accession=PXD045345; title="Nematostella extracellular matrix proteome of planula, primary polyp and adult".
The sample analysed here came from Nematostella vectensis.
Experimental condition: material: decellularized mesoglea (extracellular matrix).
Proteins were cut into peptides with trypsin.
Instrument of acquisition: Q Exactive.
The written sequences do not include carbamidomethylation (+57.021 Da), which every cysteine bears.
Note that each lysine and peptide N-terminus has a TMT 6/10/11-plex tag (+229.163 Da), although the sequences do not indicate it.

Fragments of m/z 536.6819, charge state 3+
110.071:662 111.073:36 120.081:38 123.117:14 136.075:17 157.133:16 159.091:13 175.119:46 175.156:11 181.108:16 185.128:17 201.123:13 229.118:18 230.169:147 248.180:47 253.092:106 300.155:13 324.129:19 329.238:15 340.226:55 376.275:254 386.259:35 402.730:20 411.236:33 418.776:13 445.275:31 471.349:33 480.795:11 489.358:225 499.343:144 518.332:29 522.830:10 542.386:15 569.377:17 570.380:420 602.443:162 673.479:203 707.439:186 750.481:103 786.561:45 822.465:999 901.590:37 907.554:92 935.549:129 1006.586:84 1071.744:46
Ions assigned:
y1 376.275
y2 489.358
y3 602.443
y4 673.479
y5 786.561
y6 901.590
b1 329.238
b2 386.259
b3 499.343
b4 570.380
b5 707.439
b6 822.465
b7 935.549
b8 1006.586
b6-18(2+) 402.730
a3 471.349
a4 542.386
a7 907.554
LA-28 internal 157.133
LA internal 185.128
DI-28 internal 201.123
DI internal 229.118
HD internal 253.092
DIA internal 300.155
AHD internal 324.129
imm H 110.071
cleaved tag 230.169
imm H M+1 111.073
Proposed peptide: VGLAHDIALIK 99%
Mods: only the fixed ones; Calculated monoisotopic mass: 1607.0176 Da; Matched intensity: 88%; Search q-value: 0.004; Protein match: Uncharacterized protein (NEMVEDRAFT_v1g170524, A7SGX2); Location: 150-160; Species: Nematostella vectensis; Precursor neutral mass: 1607.024 Da; Cleavage: one end was not made by the enzyme